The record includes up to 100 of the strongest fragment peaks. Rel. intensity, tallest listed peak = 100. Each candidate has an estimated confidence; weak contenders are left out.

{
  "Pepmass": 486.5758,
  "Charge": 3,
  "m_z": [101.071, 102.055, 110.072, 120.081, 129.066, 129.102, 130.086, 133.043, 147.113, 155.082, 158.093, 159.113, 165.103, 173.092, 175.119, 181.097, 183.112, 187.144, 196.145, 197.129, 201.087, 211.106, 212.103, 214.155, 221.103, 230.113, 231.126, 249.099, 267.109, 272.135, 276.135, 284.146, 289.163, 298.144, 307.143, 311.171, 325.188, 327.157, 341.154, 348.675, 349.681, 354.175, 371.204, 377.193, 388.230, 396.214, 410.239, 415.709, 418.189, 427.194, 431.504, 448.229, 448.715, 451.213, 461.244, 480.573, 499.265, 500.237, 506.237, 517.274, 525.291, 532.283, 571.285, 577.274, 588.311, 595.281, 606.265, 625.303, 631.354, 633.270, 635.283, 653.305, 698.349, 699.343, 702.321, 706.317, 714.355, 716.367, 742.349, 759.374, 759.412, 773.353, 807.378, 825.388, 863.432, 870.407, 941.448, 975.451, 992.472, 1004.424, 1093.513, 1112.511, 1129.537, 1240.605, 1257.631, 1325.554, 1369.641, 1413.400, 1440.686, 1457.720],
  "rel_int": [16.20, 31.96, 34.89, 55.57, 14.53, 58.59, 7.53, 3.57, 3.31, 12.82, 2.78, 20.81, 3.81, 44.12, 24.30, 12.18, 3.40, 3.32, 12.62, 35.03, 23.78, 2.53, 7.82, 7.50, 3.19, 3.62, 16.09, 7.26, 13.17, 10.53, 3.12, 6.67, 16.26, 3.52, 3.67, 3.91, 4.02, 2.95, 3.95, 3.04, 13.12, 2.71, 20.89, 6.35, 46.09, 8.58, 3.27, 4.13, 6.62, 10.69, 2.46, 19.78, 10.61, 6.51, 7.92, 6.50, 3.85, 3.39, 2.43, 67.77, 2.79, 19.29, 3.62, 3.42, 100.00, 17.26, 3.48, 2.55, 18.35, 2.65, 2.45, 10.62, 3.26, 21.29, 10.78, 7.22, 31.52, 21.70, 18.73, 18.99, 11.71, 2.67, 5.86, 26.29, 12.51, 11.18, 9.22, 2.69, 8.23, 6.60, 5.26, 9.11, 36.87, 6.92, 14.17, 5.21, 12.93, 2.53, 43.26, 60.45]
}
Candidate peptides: {"AEKHEFQAEVNR": "near certain"}
Formula: C62H96N20O21 | Theoretical neutral mass: 1456.7059 Da | Precursor error: -0.2 ppm | Explained intensity: 63% | Backbone bonds with an ion: 10 of 11
Fragment assignments: [(101.071, "immonium Q"), (102.055, "immonium E"), (110.072, "immonium H"), (120.081, "immonium F"), (158.093, "y1-NH3"), (173.092, "a2"), (175.119, "y1"), (201.087, "b2"), (249.099, "int. HE-H2O"), (267.109, "int. HE"), (272.135, "y2-NH3"), (276.135, "int. FQ"), (289.163, "y2"), (298.144, "b5(2+)"), (311.171, "b3-H2O"), (349.681, "y6-H2O(2+)"), (371.204, "y3-NH3"), (388.230, "y3"), (427.194, "b7-NH3(2+)"), (448.229, "b4-H2O"), (480.573, "precursor-H2O(3+)"), (499.265, "y4-H2O"), (517.274, "y4"), (571.285, "y5-NH3"), (577.274, "b5-H2O"), (588.311, "y5"), (595.281, "b5"), (698.349, "y6-H2O"), (699.343, "y6-NH3"), (714.355, "a6"), (716.367, "y6"), (742.349, "b6"), (863.432, "y7"), (870.407, "b7"), (941.448, "b8"), (975.451, "y8-NH3"), (992.472, "y8"), (1112.511, "y9-NH3"), (1129.537, "y9"), (1240.605, "y10-NH3"), (1257.631, "y10"), (1369.641, "y11-NH3"), (1457.720, "precursor")]

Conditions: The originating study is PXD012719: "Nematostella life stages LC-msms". In terms of species, the sample is from Nematostella vectensis. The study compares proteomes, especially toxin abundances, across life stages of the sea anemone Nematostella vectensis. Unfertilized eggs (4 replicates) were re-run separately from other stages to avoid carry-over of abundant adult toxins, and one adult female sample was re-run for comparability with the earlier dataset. For digestion, trypsin was used. What were the spectra measured on? Q Exactive. Fragment peaks have been charge-reduced to 1+ wherever their charge could be determined.